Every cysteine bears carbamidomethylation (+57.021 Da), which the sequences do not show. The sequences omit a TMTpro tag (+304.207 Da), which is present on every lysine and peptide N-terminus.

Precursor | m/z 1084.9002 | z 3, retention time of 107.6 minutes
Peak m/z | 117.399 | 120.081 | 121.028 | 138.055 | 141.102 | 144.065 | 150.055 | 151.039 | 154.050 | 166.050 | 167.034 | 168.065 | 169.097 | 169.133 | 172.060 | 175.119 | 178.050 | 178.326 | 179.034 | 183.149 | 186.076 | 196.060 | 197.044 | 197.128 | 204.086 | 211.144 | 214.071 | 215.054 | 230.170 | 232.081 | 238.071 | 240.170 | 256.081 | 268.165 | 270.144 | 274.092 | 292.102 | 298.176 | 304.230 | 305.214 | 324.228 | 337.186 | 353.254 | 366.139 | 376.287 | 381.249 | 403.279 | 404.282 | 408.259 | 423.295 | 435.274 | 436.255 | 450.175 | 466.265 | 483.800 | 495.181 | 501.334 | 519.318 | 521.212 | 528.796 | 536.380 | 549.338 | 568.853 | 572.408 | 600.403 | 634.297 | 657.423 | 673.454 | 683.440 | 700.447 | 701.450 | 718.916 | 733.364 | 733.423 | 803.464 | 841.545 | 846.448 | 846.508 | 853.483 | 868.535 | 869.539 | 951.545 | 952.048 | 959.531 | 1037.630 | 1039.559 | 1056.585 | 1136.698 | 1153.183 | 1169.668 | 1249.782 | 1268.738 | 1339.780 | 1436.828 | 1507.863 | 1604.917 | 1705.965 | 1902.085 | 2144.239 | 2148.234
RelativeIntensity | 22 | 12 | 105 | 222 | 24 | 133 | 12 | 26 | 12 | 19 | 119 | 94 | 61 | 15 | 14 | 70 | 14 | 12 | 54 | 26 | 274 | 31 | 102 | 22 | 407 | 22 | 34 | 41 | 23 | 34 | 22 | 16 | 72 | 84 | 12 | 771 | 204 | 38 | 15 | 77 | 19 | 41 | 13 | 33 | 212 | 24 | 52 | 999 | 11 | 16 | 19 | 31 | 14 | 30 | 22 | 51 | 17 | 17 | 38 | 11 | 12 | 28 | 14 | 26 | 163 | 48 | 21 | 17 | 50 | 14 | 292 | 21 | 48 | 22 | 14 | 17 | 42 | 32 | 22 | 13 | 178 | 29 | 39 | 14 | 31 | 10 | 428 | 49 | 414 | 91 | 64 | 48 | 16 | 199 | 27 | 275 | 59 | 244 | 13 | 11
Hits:
#1 VPVT[+947.3230]PAPAVIPILVIACDR - 90%
Elemental formula: C136[13C]7H239N27[15N]2O53S
Calculated monoisotopic mass: 3251.6794 Da
Precursor error: -0.2 ppm
Bond coverage: 17 of 18
Species: Homo sapiens
Neutral mass: 3251.679 Da
Residues whose order the peaks leave open: C17-D18
Peaks accounted for: 175.119 [y1 +R]; 450.175 [y3 +CD]; 521.212 [y4 +A]; 634.297 [y5 +I]; 733.364 [y6 +V]; 846.448 [y7 +L]; 959.531 [y8 +I]; 1056.585 [y9 +P]; 528.796 [y9++]; 1169.668 [y10 +I]; 1268.738 [y11 +V]; 1339.780 [y12 +A]; 1436.828 [y13 +P]; 718.916 [y13++]; 1507.863 [y14 +A]; 1604.917 [y15 +P]; 1705.965 [y16 +T]; 853.483 [y16++]; 1902.085 [y18 +PV]; 951.545 [y18++]; 404.282 [b1 +V]; 501.334 [b2 +P]; 600.403 [b3 +V]; 701.450 [b4 +T]; 869.539 [b6 +PA]; 1037.630 [b8 +PA]; 1136.698 [b9 +V]; 1249.782 [b10 +I]; 1039.559 [y9-NH3]; 683.440 [b4-H2O]; 376.287 [a1]; 572.408 [a3]; 673.454 [a4]; 841.545 [a6]; 138.055 [oxonium HexNAc fragment]; 144.065 [oxonium HexNAc fragment]; 168.065 [oxonium HexNAc-2H2O]; 186.076 [oxonium HexNAc-H2O]; 204.086 [oxonium HexNAc]; 274.092 [oxonium NeuAc-H2O]; 292.102 [oxonium NeuAc]; 366.139 [oxonium HexHexNAc]; 1153.183 [Y0++]; 141.102 [int(PA-CO)]; 169.097 [int(PA)]; 169.133 [int(PV-CO)]; 183.149 [int(IP-CO)]; 197.128 [int(PV)]; 211.144 [int(IP)]; 268.165 [int(PAV)]; 270.144 [int(TPA)]; 298.176 [int(PVT)]; 324.228 [int(IPI)]; 337.186 [int(PAPA)]; 381.249 [int(PAVI)]; 423.295 [int(VIPI)]; 436.255 [int(PAPAV)]; 466.265 [int(PVTPA)]; 536.380 [int(PILVI)]; 549.338 [int(PAPAVI)]; 305.214 [whole tag]; 952.048 [y18++ isotope]

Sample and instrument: Taxonomy: Homo sapiens. For digestion, trypsin was used. The instrument was Orbitrap Exploris 480, and the fragmentation method was HCD.